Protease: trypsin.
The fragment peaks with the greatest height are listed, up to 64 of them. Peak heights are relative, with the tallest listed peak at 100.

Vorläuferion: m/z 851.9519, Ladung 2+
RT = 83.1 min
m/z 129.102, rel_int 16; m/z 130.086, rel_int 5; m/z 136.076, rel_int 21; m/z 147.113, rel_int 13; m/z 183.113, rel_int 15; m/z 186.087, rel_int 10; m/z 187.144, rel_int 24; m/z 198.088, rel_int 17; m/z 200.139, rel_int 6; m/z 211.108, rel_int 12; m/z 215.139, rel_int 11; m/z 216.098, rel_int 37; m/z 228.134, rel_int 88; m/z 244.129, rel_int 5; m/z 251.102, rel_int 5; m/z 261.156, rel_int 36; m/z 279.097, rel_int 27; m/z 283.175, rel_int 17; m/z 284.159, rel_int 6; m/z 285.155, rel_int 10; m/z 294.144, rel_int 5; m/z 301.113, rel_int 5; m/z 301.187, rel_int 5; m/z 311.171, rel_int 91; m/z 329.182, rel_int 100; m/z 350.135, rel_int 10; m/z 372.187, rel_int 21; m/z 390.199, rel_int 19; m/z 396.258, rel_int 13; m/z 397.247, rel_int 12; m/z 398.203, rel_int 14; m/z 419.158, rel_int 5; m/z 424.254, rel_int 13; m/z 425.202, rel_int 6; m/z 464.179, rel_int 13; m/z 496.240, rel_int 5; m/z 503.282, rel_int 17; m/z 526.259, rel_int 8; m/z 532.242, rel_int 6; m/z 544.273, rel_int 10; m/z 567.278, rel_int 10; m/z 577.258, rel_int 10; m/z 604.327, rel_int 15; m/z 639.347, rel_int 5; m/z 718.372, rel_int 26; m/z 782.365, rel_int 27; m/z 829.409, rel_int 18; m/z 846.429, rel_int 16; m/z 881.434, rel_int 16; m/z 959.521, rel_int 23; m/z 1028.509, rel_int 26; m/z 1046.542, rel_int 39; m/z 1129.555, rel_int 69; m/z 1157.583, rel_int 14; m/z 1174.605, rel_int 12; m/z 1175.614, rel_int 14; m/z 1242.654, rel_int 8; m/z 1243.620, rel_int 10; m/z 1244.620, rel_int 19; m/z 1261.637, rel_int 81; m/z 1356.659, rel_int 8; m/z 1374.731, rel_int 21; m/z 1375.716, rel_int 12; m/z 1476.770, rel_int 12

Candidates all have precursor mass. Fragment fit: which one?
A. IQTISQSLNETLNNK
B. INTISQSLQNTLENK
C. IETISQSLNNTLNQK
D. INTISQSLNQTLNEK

Choice B, INTISQSLQNTLENK. Match counts for b and y ions: 3 for A, 14 for B, 1 for C and 12 for D.

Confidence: confident, 99%
Assigned peaks: 147.113 y1, 261.156 y2, 390.199 y3, 503.282 y4, 604.327 y5, 718.372 y6, 846.429 y7, 959.521 y8, 1046.542 y9, 1174.605 y10, 1261.637 y11, 1374.731 y12, 228.134 b2, 329.182 b3, 129.102 y1-H2O, 130.086 y1-NH3, 244.129 y2-NH3, 372.187 y3-H2O, 829.409 y7-NH3, 1157.583 y10-NH3, 1243.620 y11-H2O, 1244.620 y11-NH3, 211.108 b2-NH3, 311.171 b3-H2O, 424.254 b4-H2O, 639.347 b6-H2O, 200.139 a2, 301.187 a3, 187.144 TI-CO internal, 198.088 NT-H2O internal, 215.139 TI internal, 216.098 NT internal, 1175.614 y10 13C, 1375.716 y12 13C